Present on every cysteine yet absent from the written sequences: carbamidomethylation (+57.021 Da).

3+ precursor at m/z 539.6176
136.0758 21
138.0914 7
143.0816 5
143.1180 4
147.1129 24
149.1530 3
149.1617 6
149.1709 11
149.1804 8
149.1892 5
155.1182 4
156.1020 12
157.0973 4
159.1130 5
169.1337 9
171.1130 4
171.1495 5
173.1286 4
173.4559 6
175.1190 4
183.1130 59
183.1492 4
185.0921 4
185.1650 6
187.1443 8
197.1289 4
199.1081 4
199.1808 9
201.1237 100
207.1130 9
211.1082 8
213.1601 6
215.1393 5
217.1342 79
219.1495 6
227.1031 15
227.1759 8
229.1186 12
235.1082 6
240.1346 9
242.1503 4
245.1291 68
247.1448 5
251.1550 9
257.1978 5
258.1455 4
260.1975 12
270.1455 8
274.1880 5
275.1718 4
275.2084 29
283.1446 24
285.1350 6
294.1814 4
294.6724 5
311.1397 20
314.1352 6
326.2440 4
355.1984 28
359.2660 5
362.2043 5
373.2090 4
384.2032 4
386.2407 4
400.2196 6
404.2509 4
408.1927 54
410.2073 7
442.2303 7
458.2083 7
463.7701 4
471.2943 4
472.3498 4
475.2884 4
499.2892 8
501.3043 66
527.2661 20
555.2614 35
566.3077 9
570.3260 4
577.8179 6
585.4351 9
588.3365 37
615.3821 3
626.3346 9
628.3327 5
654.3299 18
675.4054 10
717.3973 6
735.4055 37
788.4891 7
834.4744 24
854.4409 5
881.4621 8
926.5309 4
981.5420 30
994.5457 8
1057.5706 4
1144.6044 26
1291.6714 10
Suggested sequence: EVPFYFVFSPEKK 0.99
Modifications: none
Elemental formula: C81H113N15O20
Error: +1.4 ppm
Share of listed intensity explained: 49%
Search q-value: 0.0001
Organism: Fusobacterium nucleatum
Neutral mass: 1615.831 Da
Order not shown by the fragments: E1-V2
Labelled peaks: 147.11 y1, 275.21 y2, 404.25 y3, 501.30 y4, 251.16 y4^2+, 588.34 y5, 294.67 y5^2+, 735.41 y6, 834.47 y7, 981.54 y8, 1144.60 y9, 1291.67 y10, 229.12 b2, 257.20 y2-H2O, 386.24 y3-H2O, 242.15 y4-H2O^2+, 570.33 y5-H2O, 717.40 y6-H2O, 211.11 b2-H2O, 201.12 a2, 314.14 int. SPE, 355.20 int. PEK, 408.19 int. PFY, 410.21 int. YFV, 442.23 int. SPEK, 458.21 int. FYF, 555.26 int. PFYF, 654.33 int. PFYFV, 136.08 Y immonium

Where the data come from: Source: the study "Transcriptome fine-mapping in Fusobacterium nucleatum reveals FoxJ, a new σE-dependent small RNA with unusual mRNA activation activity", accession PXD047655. The sample was sourced from Fusobacterium nucleatum subsp. nucleatum ATCC 23726. Sample conditions: strain: ATCC 23726; material: cells; genome: NZ_CP028109.1. Proteolysis: trypsin. How were the spectra acquired? On Orbitrap Fusion, using HCD.